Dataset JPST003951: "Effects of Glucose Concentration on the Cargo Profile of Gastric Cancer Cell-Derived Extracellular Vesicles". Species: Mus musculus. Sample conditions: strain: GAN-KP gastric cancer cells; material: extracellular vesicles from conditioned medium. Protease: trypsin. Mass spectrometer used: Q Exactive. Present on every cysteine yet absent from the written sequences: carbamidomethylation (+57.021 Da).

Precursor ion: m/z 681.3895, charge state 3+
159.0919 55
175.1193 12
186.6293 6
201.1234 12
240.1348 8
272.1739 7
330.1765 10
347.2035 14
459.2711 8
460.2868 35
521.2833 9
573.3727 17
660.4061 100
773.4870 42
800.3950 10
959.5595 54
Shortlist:
1. EKDGLWAVLAWLSILATR 0.90
Modifications: none
Theoretical neutral mass: 2041.1360 Da
Error: +5.2 ppm
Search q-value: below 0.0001
Taxon: Mus musculus
Order not fixed by the main ion series: E1-A7, V8-A10, A16-T17
Peak identities: 159.0919 [immonium W] | 175.1193 [y1] | 201.1234 [internal LS] | 240.1348 [b2-H2O] | 330.1765 [y3-NH3] | 347.2035 [y3] | 460.2868 [y4] | 573.3727 [y5] | 660.4061 [y6] | 773.4870 [y7] | 800.3950 [b7] | 959.5595 [y8]